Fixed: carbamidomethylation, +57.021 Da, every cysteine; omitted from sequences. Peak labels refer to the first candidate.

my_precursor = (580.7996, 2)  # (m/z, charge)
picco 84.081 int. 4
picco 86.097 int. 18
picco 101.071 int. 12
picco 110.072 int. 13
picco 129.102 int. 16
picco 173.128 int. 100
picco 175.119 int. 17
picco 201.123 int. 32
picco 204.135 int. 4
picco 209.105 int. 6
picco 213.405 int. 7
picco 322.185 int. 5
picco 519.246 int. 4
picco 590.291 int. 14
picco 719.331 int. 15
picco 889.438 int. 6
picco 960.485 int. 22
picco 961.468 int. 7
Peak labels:
173.128,a2
201.123,b2
86.097,immonium L/I
175.119,y1
719.331,y6
590.291,y5
889.438,y8
Candidate peptides:
- TVAGLEANTER, 99%
Formula: C47H81N15O19 | Precursor mass error: +1.1 ppm | Matched intensity: 67% | Bond coverage: 5 of 10 | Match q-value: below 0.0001 | Measured neutral mass: 1159.585 Da | Order not fixed by the main ion series: T1-V2, G4-L5, A7-E10

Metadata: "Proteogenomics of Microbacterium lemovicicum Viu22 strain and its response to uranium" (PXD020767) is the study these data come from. The specimen is from Microbacterium sp. LEw-1055. Recorded for this sample: strain: Viu22. The digesting enzyme was trypsin. Instrument used: Q Exactive HF.